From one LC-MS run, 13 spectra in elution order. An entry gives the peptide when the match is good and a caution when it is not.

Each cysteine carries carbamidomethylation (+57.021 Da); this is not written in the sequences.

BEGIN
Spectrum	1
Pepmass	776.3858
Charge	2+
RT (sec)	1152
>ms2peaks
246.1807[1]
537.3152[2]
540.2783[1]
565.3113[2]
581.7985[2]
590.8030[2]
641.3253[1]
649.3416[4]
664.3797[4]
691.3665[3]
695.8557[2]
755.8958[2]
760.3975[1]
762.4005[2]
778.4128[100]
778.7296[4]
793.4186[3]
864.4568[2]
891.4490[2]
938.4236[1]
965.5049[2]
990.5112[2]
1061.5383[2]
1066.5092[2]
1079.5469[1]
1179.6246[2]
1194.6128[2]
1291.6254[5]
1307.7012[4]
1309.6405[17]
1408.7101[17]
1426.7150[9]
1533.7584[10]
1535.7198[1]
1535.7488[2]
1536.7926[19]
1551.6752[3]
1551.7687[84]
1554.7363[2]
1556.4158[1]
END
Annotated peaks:
y8	938.42
y9	1066.51
y10	1194.61
y11	1307.70
p	1551.77
Potential peptides:
- EDLKKDNTDQFAK | very likely

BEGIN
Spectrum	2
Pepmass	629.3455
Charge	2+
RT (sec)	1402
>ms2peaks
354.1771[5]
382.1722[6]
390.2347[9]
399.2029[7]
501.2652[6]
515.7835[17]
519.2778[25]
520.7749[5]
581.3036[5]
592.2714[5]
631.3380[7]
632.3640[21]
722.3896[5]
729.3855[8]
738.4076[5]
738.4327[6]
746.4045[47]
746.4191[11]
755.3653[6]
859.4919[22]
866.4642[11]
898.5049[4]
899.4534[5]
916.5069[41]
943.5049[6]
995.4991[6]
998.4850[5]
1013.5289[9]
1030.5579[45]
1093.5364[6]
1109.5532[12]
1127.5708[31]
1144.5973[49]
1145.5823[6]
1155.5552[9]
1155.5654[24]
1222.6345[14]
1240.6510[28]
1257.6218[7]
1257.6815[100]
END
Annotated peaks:
y3	390.23
y4	519.28
y5	632.36
y6	746.40
y7	859.49
y8	916.51
y9	1030.56
y9^2	515.78
y10	1144.60
b4	399.20
y4-H2O	501.27
y6-NH3	729.39
y8-H2O	898.50
y9-NH3	1013.53
y10-NH3	1127.57
b4-NH3	382.17
b7-NH3	722.39
p	1257.68
Potential peptides:
- LNNGLNIEKDK | near certain

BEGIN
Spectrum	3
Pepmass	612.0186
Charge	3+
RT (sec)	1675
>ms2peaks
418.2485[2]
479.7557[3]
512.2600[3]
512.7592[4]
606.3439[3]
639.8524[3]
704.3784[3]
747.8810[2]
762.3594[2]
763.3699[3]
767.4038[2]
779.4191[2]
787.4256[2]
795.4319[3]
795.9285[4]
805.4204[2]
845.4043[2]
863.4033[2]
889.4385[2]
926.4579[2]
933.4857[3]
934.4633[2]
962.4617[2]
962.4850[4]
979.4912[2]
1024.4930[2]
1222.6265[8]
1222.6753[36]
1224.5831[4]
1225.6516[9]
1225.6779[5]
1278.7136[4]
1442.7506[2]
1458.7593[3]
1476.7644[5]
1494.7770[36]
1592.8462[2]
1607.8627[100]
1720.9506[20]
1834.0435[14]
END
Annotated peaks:
y6	606.34
y8^2	418.25
y12	1278.71
y12^2	639.85
y13^2	704.38
y14	1494.78
y14^2	747.88
y15	1607.86
y16	1720.95
y14-H2O	1476.76
y15-H2O^2	795.43
y15-NH3^2	795.93
Potential peptides:
- LILSETRDATKTAVSTK | very likely

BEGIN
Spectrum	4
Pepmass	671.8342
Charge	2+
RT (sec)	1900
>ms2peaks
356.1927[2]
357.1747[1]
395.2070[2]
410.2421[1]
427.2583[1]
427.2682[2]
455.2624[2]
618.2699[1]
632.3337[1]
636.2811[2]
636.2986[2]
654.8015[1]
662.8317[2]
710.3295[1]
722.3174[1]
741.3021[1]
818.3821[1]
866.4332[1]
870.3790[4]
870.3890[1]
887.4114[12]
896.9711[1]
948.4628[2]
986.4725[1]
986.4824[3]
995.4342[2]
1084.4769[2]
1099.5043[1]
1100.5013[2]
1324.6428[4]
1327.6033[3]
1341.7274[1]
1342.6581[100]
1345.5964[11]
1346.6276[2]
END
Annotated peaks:
y3	395.21
y5	710.33
y7	986.47
b7	948.46
p-H2O^2	662.83
p	1342.66
Potential peptides:
- ARELYWEGYR | very likely

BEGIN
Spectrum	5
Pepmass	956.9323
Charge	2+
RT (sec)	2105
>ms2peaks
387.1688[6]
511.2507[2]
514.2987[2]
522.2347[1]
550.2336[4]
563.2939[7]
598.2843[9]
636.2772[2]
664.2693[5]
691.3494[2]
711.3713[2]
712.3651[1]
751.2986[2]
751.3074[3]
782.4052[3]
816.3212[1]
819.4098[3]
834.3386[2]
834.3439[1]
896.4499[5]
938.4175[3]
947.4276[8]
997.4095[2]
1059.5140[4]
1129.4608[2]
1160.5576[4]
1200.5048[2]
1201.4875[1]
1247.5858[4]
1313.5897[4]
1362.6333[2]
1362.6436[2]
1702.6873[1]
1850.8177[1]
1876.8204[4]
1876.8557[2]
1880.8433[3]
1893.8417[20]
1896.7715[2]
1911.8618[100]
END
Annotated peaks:
y4	563.29
y5	691.35
y6	819.41
Potential peptides:
- QWSCGFDNVQQPYQR | toss-up

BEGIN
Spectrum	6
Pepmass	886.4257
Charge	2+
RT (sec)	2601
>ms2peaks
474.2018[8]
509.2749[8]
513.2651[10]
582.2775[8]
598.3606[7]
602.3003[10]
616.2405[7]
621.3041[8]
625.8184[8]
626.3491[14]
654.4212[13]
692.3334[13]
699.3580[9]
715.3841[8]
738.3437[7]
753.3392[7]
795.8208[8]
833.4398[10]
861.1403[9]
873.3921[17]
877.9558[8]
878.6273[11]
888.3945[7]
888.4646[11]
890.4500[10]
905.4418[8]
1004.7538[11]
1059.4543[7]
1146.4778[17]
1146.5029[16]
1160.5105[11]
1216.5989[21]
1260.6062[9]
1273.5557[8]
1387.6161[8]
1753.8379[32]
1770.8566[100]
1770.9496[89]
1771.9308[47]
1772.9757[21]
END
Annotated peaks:
y9	1059.45
y10	1146.48
b5	513.27
b6	626.35
Potential peptides:
- VAIDNLSWTCYSGASK | very likely
Apparently also in the isolation window: LSLQIVDNPVQNGM(+15.99)VK, 2+, precursor 885.98. Ions: b6 654.42, y6 692.33, y8 888.46, y11 1216.60

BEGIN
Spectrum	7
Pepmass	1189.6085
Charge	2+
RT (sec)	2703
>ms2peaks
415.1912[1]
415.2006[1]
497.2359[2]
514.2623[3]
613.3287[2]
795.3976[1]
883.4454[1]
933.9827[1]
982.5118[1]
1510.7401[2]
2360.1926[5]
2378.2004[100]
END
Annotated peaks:
y16^2	883.45
y18^2	982.51
b4	415.19
b5	514.26
b6	613.33
b15	1510.74
y14-H2O^2	795.40
b5-NH3	497.24
p	2378.20
Potential peptides:
- NSNVVVGTVIGFHEGTYSLQEK | toss-up

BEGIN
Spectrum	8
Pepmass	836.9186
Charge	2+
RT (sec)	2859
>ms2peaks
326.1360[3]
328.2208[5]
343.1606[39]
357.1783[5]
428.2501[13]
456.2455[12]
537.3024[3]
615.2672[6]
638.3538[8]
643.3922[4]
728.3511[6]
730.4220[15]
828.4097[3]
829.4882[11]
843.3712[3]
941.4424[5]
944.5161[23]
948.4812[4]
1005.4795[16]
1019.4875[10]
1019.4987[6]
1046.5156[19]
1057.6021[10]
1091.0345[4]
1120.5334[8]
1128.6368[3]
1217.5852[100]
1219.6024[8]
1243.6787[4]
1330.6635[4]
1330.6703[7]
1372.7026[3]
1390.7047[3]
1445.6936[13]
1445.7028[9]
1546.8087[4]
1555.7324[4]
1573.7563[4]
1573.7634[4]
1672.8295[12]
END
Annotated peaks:
y4	537.30
y5	638.35
y7	948.48
y9	1120.53
y10	1217.59
y11	1330.67
y12	1445.69
y13	1573.76
b3	343.16
b4	456.25
y13-H2O	1555.73
b3-NH3	326.14
a4	428.25
p-NH3^2	828.41
p	1672.83
QDL internal	357.18
Potential peptides:
- VQDLPGDFYTNYLK | near certain

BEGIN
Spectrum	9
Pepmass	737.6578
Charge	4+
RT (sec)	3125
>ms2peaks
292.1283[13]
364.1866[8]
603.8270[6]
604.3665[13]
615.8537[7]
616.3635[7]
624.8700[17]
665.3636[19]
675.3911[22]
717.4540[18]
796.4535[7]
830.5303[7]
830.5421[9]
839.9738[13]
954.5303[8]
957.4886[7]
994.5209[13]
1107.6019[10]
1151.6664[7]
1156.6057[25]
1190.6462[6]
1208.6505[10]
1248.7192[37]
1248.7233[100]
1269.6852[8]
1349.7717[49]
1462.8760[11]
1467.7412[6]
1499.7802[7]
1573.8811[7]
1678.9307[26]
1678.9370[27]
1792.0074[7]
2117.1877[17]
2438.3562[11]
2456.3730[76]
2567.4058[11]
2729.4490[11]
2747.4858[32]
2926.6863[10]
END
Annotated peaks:
y5	604.37
y6	717.45
y7	830.53
y10	1151.67
y11	1248.72
y11^2	624.87
y12	1349.77
y12^2	675.39
y13	1462.88
y14^2	796.45
y15	1678.93
y15^2	839.97
y16	1792.01
y19	2117.19
y22	2456.37
y24	2747.49
b3	364.19
b10	1156.61
b11	1269.69
y11-H2O^2	615.85
y14-H2O	1573.88
y22-H2O	2438.36
y23-NH3	2567.41
y24-H2O	2729.45
b13-H2O	1467.74
YQ internal	292.13
PNKPID internal	665.36
Potential peptides:
- SIYQPNKPIDISELTPGTYILTIKDK | near certain

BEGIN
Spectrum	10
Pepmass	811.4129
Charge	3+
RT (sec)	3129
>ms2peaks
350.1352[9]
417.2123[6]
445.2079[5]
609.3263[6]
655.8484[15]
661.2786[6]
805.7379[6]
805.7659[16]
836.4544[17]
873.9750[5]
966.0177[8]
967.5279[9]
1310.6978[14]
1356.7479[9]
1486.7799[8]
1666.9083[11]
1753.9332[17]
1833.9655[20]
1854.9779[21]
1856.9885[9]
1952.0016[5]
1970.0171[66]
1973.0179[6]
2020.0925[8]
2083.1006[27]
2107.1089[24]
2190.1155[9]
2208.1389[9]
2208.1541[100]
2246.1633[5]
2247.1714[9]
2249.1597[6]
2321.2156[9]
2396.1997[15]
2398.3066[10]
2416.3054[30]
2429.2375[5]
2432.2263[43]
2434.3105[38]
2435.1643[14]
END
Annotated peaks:
y11	1310.70
y11^2	655.85
y14	1666.91
y15	1753.93
y16	1854.98
y17	1970.02
y18	2083.10
y19	2246.16
b3	350.14
y17-H2O	1952.00
b4-H2O	445.21
b6-H2O	661.28
p-NH3^3	805.74
p	2432.23
y19 M+1	2247.17
Potential peptides:
- EGYIDTSDLKPGNYYLEITLK | very likely
Apparently also in the isolation window: LITSSVSLKGNQQEINLSFVEK, 3+, precursor 812.11. Ions: y5 609.33, y7 836.45, b13 1356.75, y16 1833.97, y19 2107.11, y20 2208.15

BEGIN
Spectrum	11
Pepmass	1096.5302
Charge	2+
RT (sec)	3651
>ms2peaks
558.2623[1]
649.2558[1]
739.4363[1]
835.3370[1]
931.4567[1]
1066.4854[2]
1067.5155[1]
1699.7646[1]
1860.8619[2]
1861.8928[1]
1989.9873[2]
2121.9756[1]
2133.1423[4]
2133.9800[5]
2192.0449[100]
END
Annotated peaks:
y5	649.26
y6	835.34
y15	1861.89
y15^2	931.46
y16	1989.99
b7	739.44
p	2192.04
Potential peptides:
- SDKPVLVDFWAVWCGPCR | very likely

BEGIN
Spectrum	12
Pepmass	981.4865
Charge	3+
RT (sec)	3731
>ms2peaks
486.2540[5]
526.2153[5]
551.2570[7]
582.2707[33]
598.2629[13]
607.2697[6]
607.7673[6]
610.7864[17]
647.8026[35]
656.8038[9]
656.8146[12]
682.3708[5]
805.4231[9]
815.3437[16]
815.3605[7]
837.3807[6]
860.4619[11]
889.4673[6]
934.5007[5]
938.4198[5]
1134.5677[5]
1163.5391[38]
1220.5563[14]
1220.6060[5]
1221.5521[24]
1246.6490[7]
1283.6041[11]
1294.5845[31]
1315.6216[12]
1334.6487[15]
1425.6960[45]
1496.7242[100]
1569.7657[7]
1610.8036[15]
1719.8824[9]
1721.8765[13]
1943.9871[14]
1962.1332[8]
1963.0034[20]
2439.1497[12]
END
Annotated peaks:
y8	837.38
y9	938.42
y12	1163.54
y12^2	582.27
y13	1220.56
y13^2	610.79
b9	815.36
b15	1425.70
b16	1496.72
y14-H2O	1315.62
y24-H2O^2	1134.57
b5-NH3	526.22
b14-H2O	1294.58
Potential peptides:
- QGVEEGGASPVDSVLAIIGPAGTDVSNMGSK | toss-up

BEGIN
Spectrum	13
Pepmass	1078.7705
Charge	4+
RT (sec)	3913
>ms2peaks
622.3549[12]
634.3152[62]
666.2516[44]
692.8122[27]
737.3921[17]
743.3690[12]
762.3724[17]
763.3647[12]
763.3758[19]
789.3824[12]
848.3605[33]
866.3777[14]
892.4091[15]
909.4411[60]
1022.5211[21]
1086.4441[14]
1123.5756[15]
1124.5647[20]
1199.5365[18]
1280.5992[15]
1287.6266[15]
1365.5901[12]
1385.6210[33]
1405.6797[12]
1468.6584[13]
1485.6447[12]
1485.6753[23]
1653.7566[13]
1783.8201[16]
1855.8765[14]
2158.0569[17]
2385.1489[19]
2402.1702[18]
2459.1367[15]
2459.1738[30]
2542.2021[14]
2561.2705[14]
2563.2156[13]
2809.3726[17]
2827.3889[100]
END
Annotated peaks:
y6	634.32
y7	762.37
y8	909.44
y9	1022.52
y10	1123.58
y21	2402.17
y22	2459.17
y23^2	1280.60
y26	2827.39
b6	666.25
b8	866.38
b10	1086.44
b11	1199.54
b14	1485.68
b16	1653.76
y8-NH3	892.41
y21-NH3	2385.15
y23-H2O	2542.20
y26-H2O	2809.37
y26-NH3^2	1405.68
b8-H2O	848.36
b14-NH3	1468.66
Potential peptides:
- MDFSNASLGYLNATPAVTGPVDLNFTNTNYTIFQGTNNTK | very likely

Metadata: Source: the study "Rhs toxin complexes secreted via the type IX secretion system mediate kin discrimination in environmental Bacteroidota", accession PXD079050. The sample analysed here came from Chryseobacterium nematophagum. Overnight culture supernatants were filtered and proteins precipitated with TCA, then digested with trypsin by FASP. Peptides were run by nanoLC on a C18 Aurora column coupled to a timsTOF HT in DDA-PASEF mode. Sample details: material: culture supernatant (secreted proteins); genotype: wild type; time: overnight culture; extract: TCA precipitation. The protease here was trypsin. These spectra were measured on timsTOF HT.